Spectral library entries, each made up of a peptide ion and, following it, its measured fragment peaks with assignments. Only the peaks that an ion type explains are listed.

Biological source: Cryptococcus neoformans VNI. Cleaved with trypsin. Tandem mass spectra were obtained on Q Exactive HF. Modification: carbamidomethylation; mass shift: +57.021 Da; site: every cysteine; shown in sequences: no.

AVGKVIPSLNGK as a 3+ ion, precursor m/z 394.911
60.045 3 = immonium S / 70.066 29 = immonium P / 72.081 37 = immonium V / 74.061 2 = y1^2+ / 84.081 12 = immonium K-NH3 / 86.097 100 = immonium L/I / 87.056 2 = immonium N / 129.102 21 = y1-H2O / 130.086 3 = y1-NH3 / 143.118 67 = a2 /
147.113 7 = y1 / 157.097 2 = internal VG / 171.113 22 = b2 / 173.128 9 = internal SL-CO / 183.113 2 = internal SL-H2O / 185.092 2 = internal PS / 185.165 3 = internal VI-CO / 186.124 19 = y2-H2O / 201.123 14 = internal SL / 204.134 3 = y2 /
213.160 2 = internal VI / 285.192 10 = internal VGK / 301.150 2 = y3-NH3 / 308.176 14 = y6^2+ / 318.177 7 = y3 / 356.228 3 = b4 / 384.260 3 = internal VGKV / 398.276 9 = internal GKVI / 412.219 2 = internal PSLN / 431.261 5 = y4 /
437.287 3 = b5-H2O / 455.297 11 = b5 / 497.805 2 = y10-H2O^2+ / 506.810 5 = y10^2+ / 518.293 12 = y5 / 568.381 8 = b6 / 597.335 7 = y6-H2O / 615.346 28 = y6 / 728.428 3 = y7
ID confidence: secure, 99%